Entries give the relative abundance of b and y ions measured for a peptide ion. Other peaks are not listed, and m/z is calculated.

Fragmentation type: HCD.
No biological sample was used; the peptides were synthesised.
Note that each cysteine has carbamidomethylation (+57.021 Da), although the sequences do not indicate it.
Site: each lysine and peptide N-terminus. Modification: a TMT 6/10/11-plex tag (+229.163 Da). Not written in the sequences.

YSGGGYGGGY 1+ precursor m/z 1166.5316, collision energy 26
m/z: 353.146; rel: 4; ann: y4
m/z: 393.234; rel: 51; ann: b1
m/z: 480.266; rel: 44; ann: b2
m/z: 516.209; rel: 4; ann: y5
m/z: 537.287; rel: 27; ann: b3
m/z: 573.230; rel: 2; ann: y6
m/z: 594.308; rel: 33; ann: b4
m/z: 630.252; rel: 2; ann: y7
m/z: 651.330; rel: 47; ann: b5
m/z: 687.273; rel: 4; ann: y8
m/z: 774.305; rel: 25; ann: y9
m/z: 814.393; rel: 100; ann: b6
m/z: 871.415; rel: 58; ann: b7
m/z: 928.436; rel: 57; ann: b8
m/z: 985.458; rel: 62; ann: b9

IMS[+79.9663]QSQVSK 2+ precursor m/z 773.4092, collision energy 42
m/z: 343.254; rel: 100; ann: b1
m/z: 376.276; rel: 43; ann: y1
m/z: 463.308; rel: 70; ann: y2
m/z: 474.295; rel: 38; ann: b2
m/z: 562.376; rel: 30; ann: y3
m/z: 690.435; rel: 14; ann: y4
m/z: 777.467; rel: 21; ann: y5
m/z: 905.525; rel: 7; ann: y6

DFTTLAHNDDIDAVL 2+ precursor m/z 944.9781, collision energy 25
m/z: 345.197; rel: 2; ann: b1
m/z: 508.274; rel: 2; ann: b7^2+
m/z: 565.296; rel: 5; ann: b8^2+
m/z: 622.809; rel: 6; ann: b9^2+
m/z: 680.323; rel: 27; ann: b10^2+
m/z: 694.361; rel: 2; ann: b4
m/z: 736.865; rel: 20; ann: b11^2+
m/z: 794.378; rel: 57; ann: b12^2+
m/z: 807.445; rel: 5; ann: b5
m/z: 829.897; rel: 100; ann: b13^2+
m/z: 878.482; rel: 8; ann: b6
m/z: 879.431; rel: 60; ann: b14^2+
m/z: 1011.474; rel: 3; ann: y9
m/z: 1015.541; rel: 4; ann: b7
m/z: 1082.511; rel: 1; ann: y10

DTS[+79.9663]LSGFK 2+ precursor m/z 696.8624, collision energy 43
m/z: 345.197; rel: 100; ann: b1
m/z: 376.276; rel: 55; ann: y1
m/z: 446.245; rel: 21; ann: b2
m/z: 523.344; rel: 15; ann: y2
m/z: 580.366; rel: 28; ann: y3
m/z: 667.398; rel: 27; ann: y4
m/z: 780.482; rel: 8; ann: y5